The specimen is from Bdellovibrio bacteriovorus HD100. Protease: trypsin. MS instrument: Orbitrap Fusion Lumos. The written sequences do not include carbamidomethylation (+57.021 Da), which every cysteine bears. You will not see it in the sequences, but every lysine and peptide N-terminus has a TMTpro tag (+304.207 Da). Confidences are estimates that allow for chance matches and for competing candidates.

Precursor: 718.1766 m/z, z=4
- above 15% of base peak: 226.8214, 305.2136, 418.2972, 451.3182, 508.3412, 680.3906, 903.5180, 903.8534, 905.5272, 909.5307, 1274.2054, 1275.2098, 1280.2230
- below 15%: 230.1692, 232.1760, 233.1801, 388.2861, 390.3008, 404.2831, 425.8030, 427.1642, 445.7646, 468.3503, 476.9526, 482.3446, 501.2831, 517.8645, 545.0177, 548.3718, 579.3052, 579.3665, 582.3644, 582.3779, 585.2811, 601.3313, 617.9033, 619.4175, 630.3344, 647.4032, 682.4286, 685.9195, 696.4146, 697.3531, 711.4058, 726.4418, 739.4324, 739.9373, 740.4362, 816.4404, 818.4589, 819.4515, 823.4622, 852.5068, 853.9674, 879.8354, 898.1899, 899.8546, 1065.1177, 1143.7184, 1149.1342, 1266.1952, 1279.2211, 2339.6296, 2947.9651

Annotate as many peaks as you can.
- y_1, 451.32
- y_2, 582.36
- y_3, 711.41
- y_4, 1143.72
- y_6++, 696.41
- y_8++, 818.46
- y_9++, 853.97
- b_1, 418.30
- b_2++, 425.80
- b_3++, 482.34
- b_4++, 517.86
- b_5++, 582.38
- b_6++, 617.90
- b_7++, 682.43
- b_8++, 739.94
- a_1, 390.30
- intact tag, 305.21
- b_8++ 13C, 740.44

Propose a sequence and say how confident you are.
IKLAEAEDTFKEMK
Probability: 99%

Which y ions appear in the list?
y1, y2, y3, y4, y6, y8 and y9.

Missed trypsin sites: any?
2 left uncut: after K2 and K11.

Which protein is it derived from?
Adventurous gliding motility protein U (B9G79_14345, A0A1Z3NB59), residues 908 to 921.